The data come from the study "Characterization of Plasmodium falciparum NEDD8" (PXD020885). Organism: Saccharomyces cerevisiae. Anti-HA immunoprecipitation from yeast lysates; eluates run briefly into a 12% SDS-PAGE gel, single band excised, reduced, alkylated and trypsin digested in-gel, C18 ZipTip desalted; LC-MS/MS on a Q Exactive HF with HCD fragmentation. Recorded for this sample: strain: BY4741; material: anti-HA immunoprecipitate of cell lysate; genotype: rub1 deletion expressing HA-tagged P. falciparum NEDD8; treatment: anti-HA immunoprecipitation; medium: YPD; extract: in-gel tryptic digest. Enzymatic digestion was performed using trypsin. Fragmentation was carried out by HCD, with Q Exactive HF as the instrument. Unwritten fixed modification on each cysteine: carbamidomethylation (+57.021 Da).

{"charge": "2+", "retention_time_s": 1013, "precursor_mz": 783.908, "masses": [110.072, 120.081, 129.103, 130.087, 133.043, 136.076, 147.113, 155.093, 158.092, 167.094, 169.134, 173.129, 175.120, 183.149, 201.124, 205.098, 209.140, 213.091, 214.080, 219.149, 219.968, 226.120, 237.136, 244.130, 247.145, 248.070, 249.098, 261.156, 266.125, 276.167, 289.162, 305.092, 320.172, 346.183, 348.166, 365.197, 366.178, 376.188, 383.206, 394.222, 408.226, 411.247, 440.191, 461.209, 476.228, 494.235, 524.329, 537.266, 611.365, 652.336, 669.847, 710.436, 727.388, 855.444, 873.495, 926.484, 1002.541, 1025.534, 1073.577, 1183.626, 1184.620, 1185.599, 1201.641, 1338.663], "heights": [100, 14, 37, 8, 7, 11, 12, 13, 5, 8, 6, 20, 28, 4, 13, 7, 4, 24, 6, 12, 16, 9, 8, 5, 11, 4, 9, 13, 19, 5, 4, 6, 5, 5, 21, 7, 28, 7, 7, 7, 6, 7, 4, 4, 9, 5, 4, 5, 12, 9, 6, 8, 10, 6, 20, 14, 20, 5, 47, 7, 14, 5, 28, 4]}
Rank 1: EVHQAEYVSLHVR
ID confidence: 99%
Competing matches: n/a
Molecular formula: C69H107N21O21
Calculated monoisotopic mass: 1565.7950 Da
Share of listed intensity explained: 55%
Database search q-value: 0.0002
What each peak is: 110.072 [H immonium] | 136.076 [Y immonium] | 158.092 [y1-NH3] | 175.120 [y1] | 201.124 [a2] | 209.140 [internal VH-CO] | 237.136 [internal VH] | 266.125 [internal HQ] | 348.166 [b3-H2O] | 365.197 [internal VHQ] | 366.178 [b3] | 394.222 [y3-NH3] | 411.247 [y3] | 476.228 [b4-H2O] | 494.235 [b4] | 524.329 [y4] | 611.365 [y5] | 669.847 [y11++] | 710.436 [y6] | 873.495 [y7] | 1002.541 [y8] | 1073.577 [y9] | 1183.626 [y10-H2O] | 1184.620 [y10-NH3] | 1201.641 [y10]